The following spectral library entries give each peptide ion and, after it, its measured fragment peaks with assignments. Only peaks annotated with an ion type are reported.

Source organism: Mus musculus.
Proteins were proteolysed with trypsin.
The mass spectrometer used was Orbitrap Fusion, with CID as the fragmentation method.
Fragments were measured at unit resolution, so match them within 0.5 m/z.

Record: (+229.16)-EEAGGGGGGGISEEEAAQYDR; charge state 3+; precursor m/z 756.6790
290.3(8)[y2] 453.3(51)[y3]
480.0(26)[b10++] 536.2(28)[b11++]
580.2(13)[b12++] 581.4(45)[y4]
582.5(20)[y4 M+1] 599.6(13)[y10++]
635.3(11)[y5-NH3 or b13-H2O++] 652.4(48)[y5]
653.5(11)[y5 M+1] 656.0(9)[y11++]
709.0(12)[b14++] 723.4(22)[y6]
764.7(9)[b15-H2O++] 773.7(22)[b15++]
787.5(12)[b7] 800.2(16)[b16-H2O++]
809.1(66)[b16++] 844.7(100)[b17++]
852.5(17)[y7] 908.4(8)[b18++]
958.5(37)[b10] 959.5(19)[b10 M+1]
981.6(18)[y8] 982.6(9)[y8 M+1]
990.3(60)[b19++] 1047.8(17)[b20++]
1071.6(69)[b11] 1072.6(33)[b11 M+1]
1158.7(10)[b12] 1197.6(34)[y10]
1198.6(18)[y10 M+1] 1287.8(8)[b13]
Conf.: 0.99

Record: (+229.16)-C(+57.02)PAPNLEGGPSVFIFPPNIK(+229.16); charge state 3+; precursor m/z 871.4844
390.4(5)[b1] 399.4(26)[y5++]
473.1(6)[y6++] 558.4(6)[b3]
646.6(8)[b11-H2O++] 695.9(64)[y10++ or b12-H2O++]
700.7(6)[y4] 705.1(32)[b12++]
778.7(52)[b13++] 797.6(100)[y5]
798.6(33)[y5 M+1] 826.0(6)[b14-H2O++]
835.2(89)[b14++] 882.6(10)[b6]
908.7(41)[b15++] 944.7(47)[y6]
945.7(22)[y6 M+1] 1011.6(22)[b7]
1012.6(6)[b7 M+1] 1057.8(13)[y7]
1068.7(10)[b8] 1119.4(22)[b19++]
1125.7(16)[b9] 1126.7(10)[b9 M+1]
1204.8(26)[y8] 1205.9(10)[y8 M+1]
1408.8(7)[b12]
Conf.: 0.99

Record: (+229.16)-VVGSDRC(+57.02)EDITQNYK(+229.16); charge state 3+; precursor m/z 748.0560
329.4(9)[b1] 376.5(8)[y1]
539.5(8)[y2] 567.0(10)[b8++]
624.6(100)[b9++] 653.5(15)[y3]
681.1(9)[b10++] 687.5(21)[b5]
688.5(5)[b5 M+1] 778.7(39)[y10++]
781.8(9)[y4] 795.8(12)[b12++]
882.5(14)[y5] 883.6(5)[y5 M+1]
908.3(15)[y13++] 957.8(35)[y14++]
995.8(38)[y6] 996.8(13)[y6 M+1]
1110.7(7)[y7]
Conf.: 0.99